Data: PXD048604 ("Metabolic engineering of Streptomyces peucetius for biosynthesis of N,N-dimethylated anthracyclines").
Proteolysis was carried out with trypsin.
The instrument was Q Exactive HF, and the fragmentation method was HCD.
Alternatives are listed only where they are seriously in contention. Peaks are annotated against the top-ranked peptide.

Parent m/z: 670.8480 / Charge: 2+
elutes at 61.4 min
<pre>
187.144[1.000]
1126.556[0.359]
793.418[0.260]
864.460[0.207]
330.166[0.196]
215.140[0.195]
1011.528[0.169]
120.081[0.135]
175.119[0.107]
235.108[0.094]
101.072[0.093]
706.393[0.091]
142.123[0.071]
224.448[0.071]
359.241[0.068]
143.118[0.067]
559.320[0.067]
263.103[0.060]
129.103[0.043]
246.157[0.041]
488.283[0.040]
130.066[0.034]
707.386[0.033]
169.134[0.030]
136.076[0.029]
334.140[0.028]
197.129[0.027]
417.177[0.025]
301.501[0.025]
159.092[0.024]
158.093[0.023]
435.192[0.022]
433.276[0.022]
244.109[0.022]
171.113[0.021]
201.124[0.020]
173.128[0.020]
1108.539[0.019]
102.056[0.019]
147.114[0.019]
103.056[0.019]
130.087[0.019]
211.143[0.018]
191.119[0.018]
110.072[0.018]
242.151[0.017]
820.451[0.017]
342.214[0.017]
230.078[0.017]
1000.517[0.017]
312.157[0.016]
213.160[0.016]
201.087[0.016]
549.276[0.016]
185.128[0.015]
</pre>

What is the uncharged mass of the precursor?
(m/z − 1.00728) × 2 = 1339.681 Da.

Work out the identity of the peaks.
a2 (187.144), y10 (1126.556), y7 (793.418), y8 (864.460), b3 (330.166), b2 (215.140), y9 (1011.528), Imm-F (120.081), y1 (175.119), int(SF) (235.108), y6 (706.393), y3 (359.241), y5 (559.320), int(DF) (263.103), y2 (246.157), y4 (488.283), int(DFA) (334.140), b2-H2O (197.129), y1-NH3 (158.093), int(SFAE) (435.192), y10-H2O (1108.539), Imm-E (102.056), y3-NH3 (342.214), b3-H2O (312.157), int(AE) (201.087), int(IA) (185.128)

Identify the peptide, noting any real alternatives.
TIDFASFAEIAR, almost certain, 99%